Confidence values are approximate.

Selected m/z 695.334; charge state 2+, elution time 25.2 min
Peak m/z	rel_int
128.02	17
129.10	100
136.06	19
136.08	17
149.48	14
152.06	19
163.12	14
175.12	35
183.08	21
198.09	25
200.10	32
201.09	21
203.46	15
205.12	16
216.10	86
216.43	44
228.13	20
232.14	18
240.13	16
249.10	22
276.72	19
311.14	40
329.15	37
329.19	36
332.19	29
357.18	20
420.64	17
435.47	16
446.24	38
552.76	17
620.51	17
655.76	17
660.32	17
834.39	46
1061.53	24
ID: (+42.01)-ASQVQSSDVNGGAK - probable, 90%
Modified residues: acetylation on the N-terminus; Chemical formula: C55H92N18O24; Intensity explained: 39%; Cleavages seen: 6 of 13; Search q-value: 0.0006; Observed mass: 1388.653 Da; Stretches of unproven order: A1-S2, V4-Q5, D8-V9, G11-K14
Assignments: 129.10 [y1-H2O], 183.08 [b2-H2O], 201.09 [b2], 311.14 [b3-H2O], 329.15 [b3], 332.19 [y4], 446.24 [y5], 660.32 [y7], 834.39 [y9], 1061.53 [y11]

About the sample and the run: Recorded for this sample: material: conidial surface peptides (trypsin shaving); medium: potato dextrose agar. Proteolysis was carried out with trypsin. Instrument used: Q Exactive HF.